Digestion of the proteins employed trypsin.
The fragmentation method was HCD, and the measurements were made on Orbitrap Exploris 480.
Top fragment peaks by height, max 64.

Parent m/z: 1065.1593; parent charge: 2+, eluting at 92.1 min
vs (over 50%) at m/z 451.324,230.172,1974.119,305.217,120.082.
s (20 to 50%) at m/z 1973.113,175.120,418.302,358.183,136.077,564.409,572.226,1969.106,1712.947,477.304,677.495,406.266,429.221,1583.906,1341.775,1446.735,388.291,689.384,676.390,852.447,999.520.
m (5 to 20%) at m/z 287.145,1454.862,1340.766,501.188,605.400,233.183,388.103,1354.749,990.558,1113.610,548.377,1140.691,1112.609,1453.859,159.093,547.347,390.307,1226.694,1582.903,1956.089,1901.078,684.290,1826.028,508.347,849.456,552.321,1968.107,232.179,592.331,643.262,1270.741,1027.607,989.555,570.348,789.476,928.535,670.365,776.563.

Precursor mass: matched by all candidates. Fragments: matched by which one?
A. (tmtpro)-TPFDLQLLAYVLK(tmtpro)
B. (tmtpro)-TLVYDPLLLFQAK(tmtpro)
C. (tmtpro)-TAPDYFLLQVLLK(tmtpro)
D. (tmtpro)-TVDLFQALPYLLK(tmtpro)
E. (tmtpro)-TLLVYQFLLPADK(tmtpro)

The answer is (tmtpro)-TAPDYFLLQVLLK(tmtpro), option C.

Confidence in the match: 0.99
Peak annotations:
mz,ion
451.32,y1
564.41,y2
677.50,y3
776.56,y4
406.27,b1
477.30,b2
689.38,b4
852.45,b5
999.52,b6
1112.61,b7
120.08,immonium F
136.08,immonium Y
305.22,tag ion
1113.61,b7 13C